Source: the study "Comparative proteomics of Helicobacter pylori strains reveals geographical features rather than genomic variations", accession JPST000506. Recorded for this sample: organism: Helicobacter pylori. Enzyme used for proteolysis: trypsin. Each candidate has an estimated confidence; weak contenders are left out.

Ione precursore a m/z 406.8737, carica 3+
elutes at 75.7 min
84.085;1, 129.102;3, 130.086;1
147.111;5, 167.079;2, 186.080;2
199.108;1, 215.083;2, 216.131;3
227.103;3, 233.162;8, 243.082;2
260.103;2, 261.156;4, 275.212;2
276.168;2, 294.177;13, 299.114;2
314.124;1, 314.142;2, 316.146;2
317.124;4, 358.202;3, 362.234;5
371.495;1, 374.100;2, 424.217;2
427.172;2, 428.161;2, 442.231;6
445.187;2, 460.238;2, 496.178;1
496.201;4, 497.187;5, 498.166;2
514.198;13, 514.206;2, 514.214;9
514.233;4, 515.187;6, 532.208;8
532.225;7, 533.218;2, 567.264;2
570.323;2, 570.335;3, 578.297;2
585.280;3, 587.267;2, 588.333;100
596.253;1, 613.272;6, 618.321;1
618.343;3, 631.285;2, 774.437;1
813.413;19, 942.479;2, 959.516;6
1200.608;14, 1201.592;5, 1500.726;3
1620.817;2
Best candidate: QMGQSVPESKK
Estimated probability: 99%
PTMs: none; Formula: C50H87N15O18S; Calculated mass: 1217.6074 Da; Precursor error: -6.7 ppm; Intensity explained: 52%; Bond coverage: 8 of 10; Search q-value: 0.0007; From protein: Chaperone protein HtpG (htpG, P56116)
Labelled peaks:
84.085;1 ?, 129.102;3 y1-18, 130.086;1 y1-17
147.111;5 y1, 167.079;2 ?, 186.080;2 ?
199.108;1 int PE-28, 215.083;2 ?, 216.131;3 ?
227.103;3 int PE, 233.162;8 ?, 243.082;2 b2-17
260.103;2 b2, 261.156;4 ?, 275.212;2 y2
276.168;2 ?, 294.177;13 ?, 299.114;2 b3-18
314.124;1 ?, 314.142;2 ?, 316.146;2 ?
317.124;4 b3, 358.202;3 ?, 362.234;5 y3
371.495;1 ?, 374.100;2 ?, 424.217;2 ?
427.172;2 b4-18, 428.161;2 b4-17, 442.231;6 int PESK
445.187;2 b4, 460.238;2 ?, 496.178;1 ?
496.201;4 ?, 497.187;5 ?, 498.166;2 ?
514.198;13 ?, 514.206;2 b5-18, 514.214;9 ?
514.233;4 ?, 515.187;6 b5-17, 532.208;8 ?
532.225;7 b5, 533.218;2 ?, 567.264;2 ?
570.323;2 y5-18, 570.335;3 ?, 578.297;2 ?
585.280;3 ?, 587.267;2 ?, 588.333;100 y5
596.253;1 ?, 613.272;6 b6-18, 618.321;1 ?
618.343;3 ?, 631.285;2 b6, 774.437;1 y7
813.413;19 ?, 942.479;2 y9-17, 959.516;6 y9
1200.608;14 ?, 1201.592;5 ?, 1500.726;3 ?
1620.817;2 ?